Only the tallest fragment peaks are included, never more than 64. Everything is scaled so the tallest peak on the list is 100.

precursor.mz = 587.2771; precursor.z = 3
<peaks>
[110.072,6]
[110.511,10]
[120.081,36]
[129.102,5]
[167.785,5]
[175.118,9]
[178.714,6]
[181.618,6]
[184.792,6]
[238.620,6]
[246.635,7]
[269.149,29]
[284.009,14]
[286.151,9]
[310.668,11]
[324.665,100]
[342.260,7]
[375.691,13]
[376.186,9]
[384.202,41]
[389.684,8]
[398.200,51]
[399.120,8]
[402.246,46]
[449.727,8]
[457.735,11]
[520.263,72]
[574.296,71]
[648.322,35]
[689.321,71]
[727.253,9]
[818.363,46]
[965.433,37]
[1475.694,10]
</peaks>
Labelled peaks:
imm H: 110.072
imm F: 120.081
y1: 175.118
y2-NH3: 286.151
b5++: 324.665
b6-NH3++: 389.684
b6++: 398.200
y3: 402.246
b4: 520.263
y5: 574.296
b5: 648.322
y6: 689.321
y7: 818.363
y8: 965.433
Ranking: {"PREHQFFEDGDVQR": 0.99}
Modifications: none | Molecular formula: C76H110N24O25 | Cleavages seen: 8 of 13 | From protein: Zinc finger protein 511 (ZNF511, Q8NB15) | Protein positions: 44-57 | Species: Homo sapiens | Measured neutral mass: 1758.809 Da

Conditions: The sample derives from Homo sapiens. Fragmentation mode: HCD.